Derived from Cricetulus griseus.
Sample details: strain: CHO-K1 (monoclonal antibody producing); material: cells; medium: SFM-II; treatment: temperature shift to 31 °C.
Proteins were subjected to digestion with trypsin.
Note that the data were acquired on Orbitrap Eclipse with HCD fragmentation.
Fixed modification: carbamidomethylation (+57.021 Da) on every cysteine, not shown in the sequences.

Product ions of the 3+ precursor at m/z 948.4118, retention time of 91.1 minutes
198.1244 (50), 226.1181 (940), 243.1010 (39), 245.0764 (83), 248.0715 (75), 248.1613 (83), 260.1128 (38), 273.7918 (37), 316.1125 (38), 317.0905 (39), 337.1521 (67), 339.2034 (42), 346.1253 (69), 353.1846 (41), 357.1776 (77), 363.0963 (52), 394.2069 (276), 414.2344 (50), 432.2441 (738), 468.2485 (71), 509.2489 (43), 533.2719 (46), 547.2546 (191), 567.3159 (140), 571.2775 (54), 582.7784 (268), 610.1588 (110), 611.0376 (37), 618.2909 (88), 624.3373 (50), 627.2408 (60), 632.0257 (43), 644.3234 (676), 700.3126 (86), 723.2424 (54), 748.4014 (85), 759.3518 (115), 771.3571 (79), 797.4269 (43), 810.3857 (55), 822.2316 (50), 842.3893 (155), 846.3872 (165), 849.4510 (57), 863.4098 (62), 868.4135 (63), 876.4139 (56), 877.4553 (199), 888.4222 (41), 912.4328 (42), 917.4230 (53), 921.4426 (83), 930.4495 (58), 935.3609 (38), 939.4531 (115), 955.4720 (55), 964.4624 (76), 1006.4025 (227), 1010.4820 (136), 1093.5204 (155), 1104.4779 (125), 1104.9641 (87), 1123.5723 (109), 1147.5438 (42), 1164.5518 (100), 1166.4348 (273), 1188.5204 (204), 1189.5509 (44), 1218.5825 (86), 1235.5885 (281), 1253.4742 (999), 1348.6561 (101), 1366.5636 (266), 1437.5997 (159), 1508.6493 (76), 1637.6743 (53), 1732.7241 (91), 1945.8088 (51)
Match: (+42.01)-AEPQPAPSGLTDEAAISCCSDPDPSTK
Reliability: 0.99
Mods: acetylation on the N-terminus
Chemical formula: C116H183N31O48S2
Theoretical neutral mass: 2842.2273 Da
Precursor mass error: -4.8 ppm
Intensity explained: 61%
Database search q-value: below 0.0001
Neutral mass: 2842.214 Da
Marked peaks:
int PQ-CO: 198.1244
int PQ: 226.1181
b2: 243.1010
int DE: 245.0764
int SC: 248.0715
y2: 248.1613
int DEA: 316.1125
int TDE: 346.1253
int PAPS: 353.1846
int CSD: 363.0963
int PQPA: 394.2069
y4-H2O: 414.2344
y4: 432.2441
b5-H2O: 547.2546
b6-H2O: 618.2909
y11 2+: 627.2408
y6: 644.3234
y7: 759.3518
y8: 846.3872
y9: 1006.4025
y21 2+: 1104.4779
y10: 1166.4348
y23 2+: 1188.5204
b12-NH3: 1189.5509
y11: 1253.4742
y12: 1366.5636
y13: 1437.5997
y14: 1508.6493
y15: 1637.6743